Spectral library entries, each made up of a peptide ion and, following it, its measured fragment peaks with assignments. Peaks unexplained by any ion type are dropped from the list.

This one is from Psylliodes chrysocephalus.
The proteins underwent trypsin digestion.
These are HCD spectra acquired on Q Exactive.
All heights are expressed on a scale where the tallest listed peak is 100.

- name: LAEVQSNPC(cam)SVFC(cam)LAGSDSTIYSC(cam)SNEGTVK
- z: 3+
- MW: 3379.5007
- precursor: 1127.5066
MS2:
314.1710:17 = b3
404.2524:14 = y4
413.2401:10 = b4
541.3007:10 = b5
647.3306:10 = y6
724.3738:12 = b7-H2O
725.3502:11 = b7-NH3
734.3629:10 = y7
742.3769:27 = b7
894.3998:22 = y8
981.4317:63 = y9
1144.4941:100 = y10
1167.5551:9 = b11-H2O
1185.5630:13 = b11
1257.5762:27 = y11
1332.6229:11 = b12
1358.6296:13 = y12
1445.6616:15 = y13
1560.6786:11 = y14
1704.7369:23 = y16
1775.7715:12 = y17
$$$$
Confidence in the match: secure

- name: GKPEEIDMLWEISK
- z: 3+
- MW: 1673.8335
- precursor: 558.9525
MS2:
129.1024:56 = y1-H2O
130.0866:10 = y1-NH3
147.1128:17 = y1
159.0917:55 = imm. W
186.1240:25 = b2
227.1026:14 = int(PE)
234.1449:40 = y2
316.1290:30 = int(WE)
323.1657:16 = y5-NH3++
331.6776:9 = y5++
347.2289:33 = y3
356.1443:27 = int(PEE)
429.2127:15 = int(LWE)
469.2310:14 = int(PEEI)
476.2710:33 = y4
541.2616:16 = b5
584.2551:31 = int(PEEID)
662.3510:100 = y5
769.3724:34 = b7
775.4340:33 = y6
900.4133:30 = b8
906.4684:10 = y7
$$$$
Confidence in the match: secure